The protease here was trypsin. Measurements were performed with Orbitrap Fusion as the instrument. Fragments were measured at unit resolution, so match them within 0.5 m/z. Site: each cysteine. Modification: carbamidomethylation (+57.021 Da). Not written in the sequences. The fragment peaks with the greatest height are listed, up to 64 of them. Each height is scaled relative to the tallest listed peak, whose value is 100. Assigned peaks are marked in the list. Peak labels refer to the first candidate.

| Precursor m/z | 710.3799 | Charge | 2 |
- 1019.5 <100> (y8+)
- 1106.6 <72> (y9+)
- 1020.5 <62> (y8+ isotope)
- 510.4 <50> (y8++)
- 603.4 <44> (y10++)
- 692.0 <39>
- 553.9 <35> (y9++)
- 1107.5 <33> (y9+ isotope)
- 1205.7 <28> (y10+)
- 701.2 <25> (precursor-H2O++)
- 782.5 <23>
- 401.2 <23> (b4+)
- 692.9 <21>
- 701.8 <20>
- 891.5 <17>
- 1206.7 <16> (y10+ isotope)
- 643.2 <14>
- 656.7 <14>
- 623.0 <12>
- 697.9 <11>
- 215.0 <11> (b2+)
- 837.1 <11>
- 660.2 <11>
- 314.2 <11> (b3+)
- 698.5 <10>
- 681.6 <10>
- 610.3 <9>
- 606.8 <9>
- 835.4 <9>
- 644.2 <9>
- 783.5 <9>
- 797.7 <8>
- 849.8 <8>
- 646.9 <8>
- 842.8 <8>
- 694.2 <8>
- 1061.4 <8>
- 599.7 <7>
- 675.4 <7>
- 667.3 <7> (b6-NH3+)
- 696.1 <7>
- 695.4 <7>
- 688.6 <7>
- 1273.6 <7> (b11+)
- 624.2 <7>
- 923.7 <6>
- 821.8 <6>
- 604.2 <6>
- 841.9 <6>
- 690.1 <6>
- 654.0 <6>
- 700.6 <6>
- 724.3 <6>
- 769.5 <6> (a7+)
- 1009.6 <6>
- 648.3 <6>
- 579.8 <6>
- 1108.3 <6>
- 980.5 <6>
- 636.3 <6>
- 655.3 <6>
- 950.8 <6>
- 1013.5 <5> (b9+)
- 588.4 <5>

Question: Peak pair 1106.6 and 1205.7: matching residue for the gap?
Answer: The residue matching the gap of 99.1 is valine (V), residue mass 99.1.

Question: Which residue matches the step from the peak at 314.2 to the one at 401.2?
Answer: Spacing 87.0 -> serine (S), residue mass 87.0.

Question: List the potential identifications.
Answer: DVVSPWLDTFLK [0.99]